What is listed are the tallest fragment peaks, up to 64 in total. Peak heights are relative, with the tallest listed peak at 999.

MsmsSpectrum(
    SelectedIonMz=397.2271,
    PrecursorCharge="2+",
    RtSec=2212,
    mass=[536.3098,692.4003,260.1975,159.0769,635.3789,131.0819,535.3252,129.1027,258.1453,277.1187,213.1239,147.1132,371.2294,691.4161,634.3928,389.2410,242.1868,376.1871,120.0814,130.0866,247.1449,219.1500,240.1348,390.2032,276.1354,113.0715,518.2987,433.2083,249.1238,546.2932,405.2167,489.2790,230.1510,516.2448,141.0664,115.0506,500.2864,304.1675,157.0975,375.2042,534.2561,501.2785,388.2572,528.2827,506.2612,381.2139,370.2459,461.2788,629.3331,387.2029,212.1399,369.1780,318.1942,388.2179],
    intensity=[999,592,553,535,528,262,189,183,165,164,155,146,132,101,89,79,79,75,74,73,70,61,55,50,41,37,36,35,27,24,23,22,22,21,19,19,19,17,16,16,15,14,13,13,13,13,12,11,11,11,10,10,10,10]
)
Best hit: TGVFQ(deam)LK, 0.99
Modified residues: deamidation on Q5 | Theoretical neutral mass: 792.4382 Da | Bond coverage: 6 of 6 | Protein match: Leucine-rich repeat-containing protein 57 (LRRC57, Q8N9N7) | Position in protein: 16-22 | Neutral mass: 792.440 Da
Explained peaks: 536.3098 is y4, 692.4003 is y6, 260.1975 is y2, 159.0769 is b2, 635.3789 is y5, 131.0819 is a2, 129.1027 is y1-H2O, 258.1453 is b3, 277.1187 is FQ(deam) internal, 147.1132 is y1, 371.2294 is y3-H2O, 389.2410 is y3, 242.1868 is y2-H2O, 376.1871 is VFQ(deam) internal, 120.0814 is imm. F, 130.0866 is y1-NH3, 247.1449 is VF internal, 219.1500 is VF-CO internal, 240.1348 is b3-H2O, 390.2032 is FQ(deam)L internal, 518.2987 is y4-H2O, 433.2083 is GVFQ(deam) internal, 249.1238 is FQ(deam)-CO internal, 405.2167 is b4, 230.1510 is a3, 516.2448 is b5-H2O, 141.0664 is b2-H2O, 304.1675 is GVF internal, 157.0975 is GV internal, 534.2561 is b5, 506.2612 is a5, 629.3331 is b6-H2O, 387.2029 is b4-H2O, 318.1942 is y5^2

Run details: Biological source: Homo sapiens. Proteins were digested with trypsin. Precursor fragmentation: HCD.